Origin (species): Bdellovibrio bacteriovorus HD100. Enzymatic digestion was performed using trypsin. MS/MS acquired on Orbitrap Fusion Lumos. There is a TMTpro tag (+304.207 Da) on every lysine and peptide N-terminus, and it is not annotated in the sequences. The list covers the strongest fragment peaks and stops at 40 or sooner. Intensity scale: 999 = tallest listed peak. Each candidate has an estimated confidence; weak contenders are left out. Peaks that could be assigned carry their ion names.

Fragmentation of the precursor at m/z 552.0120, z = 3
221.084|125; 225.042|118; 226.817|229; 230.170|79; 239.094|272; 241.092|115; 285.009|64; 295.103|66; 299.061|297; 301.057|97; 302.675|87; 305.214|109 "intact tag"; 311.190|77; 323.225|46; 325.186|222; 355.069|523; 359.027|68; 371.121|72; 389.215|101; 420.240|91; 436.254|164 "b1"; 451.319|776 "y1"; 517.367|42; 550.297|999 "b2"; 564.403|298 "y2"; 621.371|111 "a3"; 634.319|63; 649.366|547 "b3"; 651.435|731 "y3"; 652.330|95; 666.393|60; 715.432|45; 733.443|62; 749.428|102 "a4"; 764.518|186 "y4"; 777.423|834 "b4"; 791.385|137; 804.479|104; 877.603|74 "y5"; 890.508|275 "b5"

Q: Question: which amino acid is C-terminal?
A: It is lysine (K).

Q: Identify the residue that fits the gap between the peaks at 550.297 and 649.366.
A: Subtraction gives 99.069, which matches the residue mass of valine (V) (99.068).

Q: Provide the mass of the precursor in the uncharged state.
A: Result 1653.014 Da; calc: (m/z − 1.00728) × 3.

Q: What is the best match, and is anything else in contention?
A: MNVQLISLK (0.99)

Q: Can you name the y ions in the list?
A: y1, y2, y3, y4 and y5.

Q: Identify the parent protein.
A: Putative MTA/SAH nucleosidase (Bd0846, Q6MPK6), residues 142 to 150.

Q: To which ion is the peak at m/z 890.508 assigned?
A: The peak at m/z 890.508 is b5: the first 5 residues (MNVQL), charge 1+.

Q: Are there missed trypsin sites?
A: Count: 0.